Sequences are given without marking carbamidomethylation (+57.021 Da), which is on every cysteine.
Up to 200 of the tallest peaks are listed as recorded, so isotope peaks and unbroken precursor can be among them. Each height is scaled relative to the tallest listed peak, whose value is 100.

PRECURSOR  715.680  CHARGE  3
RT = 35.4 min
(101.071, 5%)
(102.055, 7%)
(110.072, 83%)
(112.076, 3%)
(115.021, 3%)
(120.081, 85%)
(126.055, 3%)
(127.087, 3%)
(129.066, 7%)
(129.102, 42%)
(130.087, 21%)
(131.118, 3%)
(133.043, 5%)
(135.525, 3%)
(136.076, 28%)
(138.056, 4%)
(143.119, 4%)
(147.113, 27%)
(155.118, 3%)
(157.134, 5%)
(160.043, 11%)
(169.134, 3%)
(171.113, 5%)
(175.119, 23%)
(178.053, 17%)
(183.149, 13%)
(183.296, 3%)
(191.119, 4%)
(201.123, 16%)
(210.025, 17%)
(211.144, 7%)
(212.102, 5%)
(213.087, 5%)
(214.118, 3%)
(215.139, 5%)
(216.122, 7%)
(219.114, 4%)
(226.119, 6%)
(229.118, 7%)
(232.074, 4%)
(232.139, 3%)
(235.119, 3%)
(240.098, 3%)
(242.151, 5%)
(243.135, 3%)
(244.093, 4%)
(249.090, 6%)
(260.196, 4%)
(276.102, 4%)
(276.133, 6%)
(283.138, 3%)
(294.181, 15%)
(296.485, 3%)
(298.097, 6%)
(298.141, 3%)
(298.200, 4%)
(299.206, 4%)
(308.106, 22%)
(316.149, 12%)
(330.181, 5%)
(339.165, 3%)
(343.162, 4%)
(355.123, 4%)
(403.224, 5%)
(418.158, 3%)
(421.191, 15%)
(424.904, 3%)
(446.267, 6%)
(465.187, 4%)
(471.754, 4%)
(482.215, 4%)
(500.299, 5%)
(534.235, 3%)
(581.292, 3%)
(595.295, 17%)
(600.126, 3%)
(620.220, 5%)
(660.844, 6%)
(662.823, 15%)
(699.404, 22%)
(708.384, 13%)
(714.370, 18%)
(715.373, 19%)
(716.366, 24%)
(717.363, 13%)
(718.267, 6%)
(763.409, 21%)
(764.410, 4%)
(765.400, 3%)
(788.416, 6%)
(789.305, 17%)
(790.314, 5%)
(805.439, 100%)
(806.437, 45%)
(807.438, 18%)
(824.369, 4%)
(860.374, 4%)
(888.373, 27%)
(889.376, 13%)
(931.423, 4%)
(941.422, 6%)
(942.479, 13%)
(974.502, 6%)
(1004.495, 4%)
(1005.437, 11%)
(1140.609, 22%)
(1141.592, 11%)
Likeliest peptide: M[+15.9949]TLHCAFQPTHPIICFR
Match confidence: high
Alternative assignments: -
PTMs: oxidation on M1; Cleavages seen: 8 of 16; Neutral mass: 2144.018 Da
Interpreted peaks: Q immonium (101.071), H immonium (110.072), F immonium (120.081), C(cam) immonium (133.043), y1 (175.119), b2 (249.090), y6++ (403.224), int(ICF) (421.191), y3-NH3 (465.187), y7++ (471.754), y3 (482.215), y4 (595.295), y5 (708.384), y6-NH3 (788.416), y6 (805.439), y6 isotope (806.437), y6 2nd isotope (807.438), b8 (1005.437), y9 (1140.609)

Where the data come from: The sample originates from Homo sapiens. Sample details: material: ejaculated spermatozoa. Digestion: trypsin. For these spectra the fragmentation method was HCD.